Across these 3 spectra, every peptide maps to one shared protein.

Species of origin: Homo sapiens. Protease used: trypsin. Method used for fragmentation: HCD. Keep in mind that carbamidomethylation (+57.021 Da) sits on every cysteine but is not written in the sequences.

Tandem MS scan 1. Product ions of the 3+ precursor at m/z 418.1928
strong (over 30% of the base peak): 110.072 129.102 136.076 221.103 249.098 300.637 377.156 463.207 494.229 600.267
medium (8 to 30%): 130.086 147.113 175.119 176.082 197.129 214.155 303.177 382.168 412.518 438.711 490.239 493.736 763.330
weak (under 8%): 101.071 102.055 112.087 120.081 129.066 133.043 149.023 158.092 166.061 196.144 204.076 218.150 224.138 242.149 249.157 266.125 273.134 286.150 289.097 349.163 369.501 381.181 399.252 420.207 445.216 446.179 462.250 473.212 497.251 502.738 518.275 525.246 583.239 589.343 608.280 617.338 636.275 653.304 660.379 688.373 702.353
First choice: (pyro)-QHQLYHCQR (near certain)
Interpreted peaks:
175.119 → y1
303.177 → y2
463.207 → y3
600.267 → y4
300.637 → y4^2+
763.330 → y5
382.168 → y5^2+
438.711 → y6^2+
502.738 → y7^2+
381.181 → y8^3+
249.098 → b2
377.156 → b3
490.239 → b4
653.304 → b5
158.092 → y1-NH3
286.150 → y2-NH3
446.179 → y3-NH3
583.239 → y4-NH3
494.229 → y7-NH3^2+
473.212 → b4-NH3
636.275 → b5-NH3
221.103 → a2
349.163 → a3
412.518 → p-NH3^3+
214.155 → internal QL-CO
242.149 → internal QL
266.125 → internal HQ
289.097 → internal CQ
101.071 → imm(Q)
110.072 → imm(H)
112.087 → imm(R-NH3)
133.043 → imm(C(cam))
136.076 → imm(Y)

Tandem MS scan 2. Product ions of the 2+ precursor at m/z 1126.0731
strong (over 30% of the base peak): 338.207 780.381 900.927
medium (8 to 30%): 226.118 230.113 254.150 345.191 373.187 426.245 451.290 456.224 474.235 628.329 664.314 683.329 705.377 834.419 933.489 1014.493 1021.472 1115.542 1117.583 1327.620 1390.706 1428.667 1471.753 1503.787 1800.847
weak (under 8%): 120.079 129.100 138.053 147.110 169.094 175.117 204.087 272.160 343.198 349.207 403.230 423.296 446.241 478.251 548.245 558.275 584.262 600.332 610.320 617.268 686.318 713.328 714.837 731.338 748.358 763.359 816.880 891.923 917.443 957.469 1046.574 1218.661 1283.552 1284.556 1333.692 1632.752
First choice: (pyro)-QILLPAGFTPDTPHPPCPPGR (near certain)
Interpreted peaks:
175.117 → y1
426.245 → y4
683.329 → y6
780.381 → y7
917.443 → y8
1014.493 → y9
1115.542 → y10
558.275 → y10^2+
1327.620 → y12
664.314 → y12^2+
1428.667 → y13
714.837 → y13^2+
1632.752 → y15
816.880 → y15^2+
1800.847 → y17
900.927 → y17^2+
957.469 → y18^2+
338.207 → b3
451.290 → b4
1471.753 → b14
763.359 → y7-NH3
891.923 → y17-H2O^2+
423.296 → a4
226.118 → internal PAG
373.187 → internal PAGF
474.235 → internal PAGFT
548.245 → internal PDTPH
120.079 → imm(F)

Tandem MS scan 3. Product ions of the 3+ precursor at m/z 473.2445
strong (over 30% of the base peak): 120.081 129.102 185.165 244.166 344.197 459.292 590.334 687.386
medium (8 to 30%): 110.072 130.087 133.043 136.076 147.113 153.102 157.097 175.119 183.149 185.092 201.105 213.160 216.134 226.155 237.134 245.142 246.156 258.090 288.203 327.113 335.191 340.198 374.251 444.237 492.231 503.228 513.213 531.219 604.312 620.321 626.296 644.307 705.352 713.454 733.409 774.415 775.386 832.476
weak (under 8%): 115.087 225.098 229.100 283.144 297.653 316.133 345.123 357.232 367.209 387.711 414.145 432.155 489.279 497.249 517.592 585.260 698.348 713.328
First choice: SPCSVLSPMSKPK (near certain)
Interpreted peaks:
147.113 → y1
244.166 → y2
459.292 → y4
590.334 → y5
687.386 → y6
344.197 → y6^2+
774.415 → y7
387.711 → y7^2+
444.237 → y12^3+
185.092 → b2
345.123 → b3
432.155 → b4
531.219 → b5
644.307 → b6
129.102 → y1-H2O
130.087 → y1-NH3
226.155 → y2-H2O
335.191 → y6-H2O^2+
327.113 → b3-H2O
414.145 → b4-H2O
513.213 → b5-H2O
626.296 → b6-H2O
713.328 → b7-H2O
157.097 → a2
503.228 → a5
316.133 → internal SPM
133.043 → imm(C(cam))

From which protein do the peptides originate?
Ciliary microtubule inner protein 2A (CIMIP2A, Q6J272).

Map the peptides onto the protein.
SPCSVLSPMSKPK (51-63), QILLPAGFTPDTPHPPCPPGR (123-143), QHQLYHCQR (172-180).

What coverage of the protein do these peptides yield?
14% coverage, from 43 of 317 residues.